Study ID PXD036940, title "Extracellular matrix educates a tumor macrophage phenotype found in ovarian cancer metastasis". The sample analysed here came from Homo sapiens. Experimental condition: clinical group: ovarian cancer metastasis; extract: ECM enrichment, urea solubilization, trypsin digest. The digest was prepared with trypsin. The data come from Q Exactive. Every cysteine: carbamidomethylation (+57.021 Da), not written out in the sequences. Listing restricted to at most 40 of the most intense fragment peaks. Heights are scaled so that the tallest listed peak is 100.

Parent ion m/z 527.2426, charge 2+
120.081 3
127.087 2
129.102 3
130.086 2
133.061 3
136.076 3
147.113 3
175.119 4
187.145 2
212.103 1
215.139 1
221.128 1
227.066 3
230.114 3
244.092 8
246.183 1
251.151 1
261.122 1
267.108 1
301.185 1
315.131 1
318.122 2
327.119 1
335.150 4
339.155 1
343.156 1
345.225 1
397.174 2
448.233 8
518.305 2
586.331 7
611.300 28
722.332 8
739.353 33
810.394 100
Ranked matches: {"DQAQYLCR": 0.99}
PTMs: only the fixed ones; Precursor mass error: -0.3 ppm; Matched intensity: 82%; Bond coverage: 6 of 7; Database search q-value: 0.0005; Protein match: Basement membrane-specific heparan sulfate proteoglycan core protein (HSPG2, P98160); Location: 1927-1934; Organism: Homo sapiens; Measured neutral mass: 1052.471 Da; Specificity: one end was not made by the enzyme
What each peak is: y1+ 175.119; y2+ 335.150; y3+ 448.233; y4+ 611.300; y5+ 739.353; y6+ 810.394; b2+ 244.092; b3+ 315.131; y2-NH3+ 318.122; y5-NH3+ 722.332; b2-NH3+ 227.066; Imm-Y 136.076